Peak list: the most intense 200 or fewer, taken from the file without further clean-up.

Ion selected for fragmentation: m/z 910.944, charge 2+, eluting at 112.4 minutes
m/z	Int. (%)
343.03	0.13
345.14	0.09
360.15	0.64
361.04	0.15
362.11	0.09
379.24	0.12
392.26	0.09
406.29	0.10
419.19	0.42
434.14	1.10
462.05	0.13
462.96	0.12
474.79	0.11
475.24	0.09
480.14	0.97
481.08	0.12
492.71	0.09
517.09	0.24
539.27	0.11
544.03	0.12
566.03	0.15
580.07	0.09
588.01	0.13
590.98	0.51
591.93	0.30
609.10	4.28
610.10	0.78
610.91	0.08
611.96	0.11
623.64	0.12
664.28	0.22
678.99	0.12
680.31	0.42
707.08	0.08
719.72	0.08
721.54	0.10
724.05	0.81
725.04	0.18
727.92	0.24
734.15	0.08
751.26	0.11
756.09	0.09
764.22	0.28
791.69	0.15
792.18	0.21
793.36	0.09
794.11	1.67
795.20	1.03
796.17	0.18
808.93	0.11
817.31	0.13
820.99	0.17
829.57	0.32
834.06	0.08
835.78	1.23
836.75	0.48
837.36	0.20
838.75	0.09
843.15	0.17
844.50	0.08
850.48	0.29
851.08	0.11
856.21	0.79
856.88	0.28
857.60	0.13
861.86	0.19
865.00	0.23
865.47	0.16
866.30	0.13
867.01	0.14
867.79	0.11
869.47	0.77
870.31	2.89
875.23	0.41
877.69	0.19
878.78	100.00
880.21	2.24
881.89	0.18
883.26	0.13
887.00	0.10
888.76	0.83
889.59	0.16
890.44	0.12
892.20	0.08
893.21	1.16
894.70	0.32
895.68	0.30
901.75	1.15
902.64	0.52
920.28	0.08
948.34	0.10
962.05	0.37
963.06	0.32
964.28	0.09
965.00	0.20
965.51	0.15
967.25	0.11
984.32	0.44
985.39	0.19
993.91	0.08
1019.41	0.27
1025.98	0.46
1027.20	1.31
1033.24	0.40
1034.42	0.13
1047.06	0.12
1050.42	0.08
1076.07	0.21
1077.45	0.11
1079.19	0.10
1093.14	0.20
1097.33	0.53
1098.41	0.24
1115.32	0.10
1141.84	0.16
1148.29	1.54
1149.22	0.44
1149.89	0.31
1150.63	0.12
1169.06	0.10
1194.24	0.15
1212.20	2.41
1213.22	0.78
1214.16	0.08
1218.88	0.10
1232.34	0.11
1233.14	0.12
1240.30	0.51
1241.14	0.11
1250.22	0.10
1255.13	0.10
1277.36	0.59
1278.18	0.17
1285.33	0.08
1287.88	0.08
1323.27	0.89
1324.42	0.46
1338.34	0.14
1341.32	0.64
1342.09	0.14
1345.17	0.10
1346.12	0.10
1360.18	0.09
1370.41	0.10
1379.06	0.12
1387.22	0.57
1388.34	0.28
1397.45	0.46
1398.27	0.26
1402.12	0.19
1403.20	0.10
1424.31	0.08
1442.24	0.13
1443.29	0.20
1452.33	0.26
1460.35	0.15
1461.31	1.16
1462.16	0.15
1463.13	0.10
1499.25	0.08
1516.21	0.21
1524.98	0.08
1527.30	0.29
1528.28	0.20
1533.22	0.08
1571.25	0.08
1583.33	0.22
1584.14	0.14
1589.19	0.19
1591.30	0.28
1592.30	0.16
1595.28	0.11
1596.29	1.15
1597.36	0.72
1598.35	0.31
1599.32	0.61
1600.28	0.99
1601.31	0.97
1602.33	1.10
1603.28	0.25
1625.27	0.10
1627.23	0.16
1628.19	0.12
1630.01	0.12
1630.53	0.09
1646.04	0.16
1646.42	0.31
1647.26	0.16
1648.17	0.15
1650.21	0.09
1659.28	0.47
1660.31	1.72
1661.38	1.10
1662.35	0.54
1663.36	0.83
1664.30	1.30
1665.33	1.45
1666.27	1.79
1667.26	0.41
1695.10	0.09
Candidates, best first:
- [TMTpro]-EM[Oxidation]FQQIDETFGR	uncertain
Observed mass: 1819.873 Da
Peak labels: y5 at 609.10, y5 iso1 at 610.10, b7 at 1212.20, b7 iso1 at 1213.22

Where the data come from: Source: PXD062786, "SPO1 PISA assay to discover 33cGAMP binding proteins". Taxonomy: Bacillus phage SPO1. Sample details: material: phage-infected cell lysate; extract: soluble protein after heat treatment (PISA); multiplexed conditions: buffer control, 3′3′-cGAMP 200 µM, 3′3′-cGG 200 µM; heat gradient 48–58 °C. For digestion, trypsin was used. These are CID spectra acquired on Orbitrap Eclipse. Expect fragment mass errors of up to 0.5 m/z.